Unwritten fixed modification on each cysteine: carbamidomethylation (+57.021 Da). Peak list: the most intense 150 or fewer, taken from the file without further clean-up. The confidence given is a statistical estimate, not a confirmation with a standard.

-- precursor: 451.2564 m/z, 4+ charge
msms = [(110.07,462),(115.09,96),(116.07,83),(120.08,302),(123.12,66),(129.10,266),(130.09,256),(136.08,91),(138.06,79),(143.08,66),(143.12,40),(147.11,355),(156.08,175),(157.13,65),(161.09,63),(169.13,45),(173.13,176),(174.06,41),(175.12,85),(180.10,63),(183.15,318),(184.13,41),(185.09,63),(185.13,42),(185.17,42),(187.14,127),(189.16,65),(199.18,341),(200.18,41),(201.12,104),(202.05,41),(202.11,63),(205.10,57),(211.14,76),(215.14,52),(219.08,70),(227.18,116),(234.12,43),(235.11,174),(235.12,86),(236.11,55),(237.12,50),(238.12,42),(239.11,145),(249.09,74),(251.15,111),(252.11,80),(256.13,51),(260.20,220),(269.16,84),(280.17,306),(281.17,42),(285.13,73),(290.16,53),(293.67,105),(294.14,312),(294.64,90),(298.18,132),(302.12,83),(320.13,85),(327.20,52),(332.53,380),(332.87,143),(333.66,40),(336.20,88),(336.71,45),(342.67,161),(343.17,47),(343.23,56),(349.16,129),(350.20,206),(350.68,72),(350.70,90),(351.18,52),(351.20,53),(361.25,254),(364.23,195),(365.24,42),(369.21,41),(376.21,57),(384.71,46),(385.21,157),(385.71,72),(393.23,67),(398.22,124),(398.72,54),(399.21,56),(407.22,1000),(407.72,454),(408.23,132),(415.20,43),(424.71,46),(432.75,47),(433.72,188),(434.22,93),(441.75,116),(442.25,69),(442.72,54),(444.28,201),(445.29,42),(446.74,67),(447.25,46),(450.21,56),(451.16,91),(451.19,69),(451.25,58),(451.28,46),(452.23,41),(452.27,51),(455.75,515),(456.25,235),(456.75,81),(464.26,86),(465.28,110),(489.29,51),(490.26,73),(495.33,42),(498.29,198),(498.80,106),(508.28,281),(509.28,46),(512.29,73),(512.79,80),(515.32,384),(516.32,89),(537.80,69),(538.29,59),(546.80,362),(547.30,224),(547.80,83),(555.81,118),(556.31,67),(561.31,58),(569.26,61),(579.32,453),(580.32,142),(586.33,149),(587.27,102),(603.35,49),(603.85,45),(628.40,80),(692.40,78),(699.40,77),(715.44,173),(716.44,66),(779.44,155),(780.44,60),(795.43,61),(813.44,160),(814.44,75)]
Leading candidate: LLHTPHNPISLAM(ox)TLK, probability 0.99
Formula: C81H136N22O22S
Monoisotopic mass: 1800.9920 Da
Intensity explained: 65%
Backbone bonds with an ion: 13 of 15
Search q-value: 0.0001
Source protein: O-phosphoseryl-tRNA(Sec) selenium transferase (SEPSECS, Q9HD40)
Taxon: Homo sapiens
Neutral mass: 1800.996 Da
Residues whose order the peaks leave open: P5-H6
Identified fragments:
mz,ion
110.07,imm H
129.10,y1-18
130.09,y1-17
147.11,y1
157.13,internal-LA-28
173.13,internal-IS-28
183.15,internal-PI-28
185.13,internal-LA
187.14,internal-TL-28
199.18,a2
200.18,a2+i
201.12,internal-IS
211.14,internal-PI
215.14,internal-TL
219.08,internal-AM(ox)
227.18,b2
235.12,internal-PH
239.11,internal-HT
249.09,internal-M(ox)T
251.15,internal-LH
252.11,internal-HN
260.20,y2
280.17,internal-PIS-18
281.17,internal-PIS-18+i
290.16,y5(2+)
298.18,internal-PIS
302.12,internal-AM(ox)T-18
320.13,internal-AM(ox)T
343.23,y3-18
349.16,internal-PHN
350.20,b6(2+)
350.70,b6(2+)+i
351.20,b6(2+)+2i
361.25,y3
364.23,b3
365.24,b3+i
398.22,b7-18(2+)
398.72,b7-18(2+)+i
407.22,b7(2+)
407.72,b7(2+)+i
408.23,b7(2+)+2i
444.28,y4-64
445.29,y4-64+i
446.74,b8-18(2+)
447.25,b8-18(2+)+i
450.21,internal-TPHN
455.75,b8(2+)
456.25,b8(2+)+i
456.75,b8(2+)+2i
465.28,b4
508.28,y4
509.28,y4+i
512.29,b9(2+)
512.79,b9(2+)+i
515.32,y5-64
516.32,y5-64+i
546.80,b10-18(2+)
547.30,b10-18(2+)+i
547.80,b10-18(2+)+2i
555.81,b10(2+)
556.31,b10(2+)+i
561.31,y5-18
579.32,y5
580.32,y5+i
603.35,b11-18(2+)
603.85,b11-18(2+)+i
628.40,y6-64
692.40,y6
699.40,b6
715.44,y7-64
716.44,y7-64+i
779.44,y7
780.44,y7+i
795.43,b7-18
813.44,b7
814.44,b7+i

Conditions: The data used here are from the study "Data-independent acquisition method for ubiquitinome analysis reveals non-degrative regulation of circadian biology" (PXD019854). The sample material stems from Homo sapiens. Recorded for this sample: strain: U2OS; material: cells; treatment: MG132 (proteasome inhibitor); dose: 10 µM; time: 4 h; medium: DMEM with 10% fetal bovine serum; extract: diGly (K-ε-GG) antibody enrichment; fraction: pool P1. Peptides were produced with trypsin as the protease. Spectra from Q Exactive, fragmentation method HCD.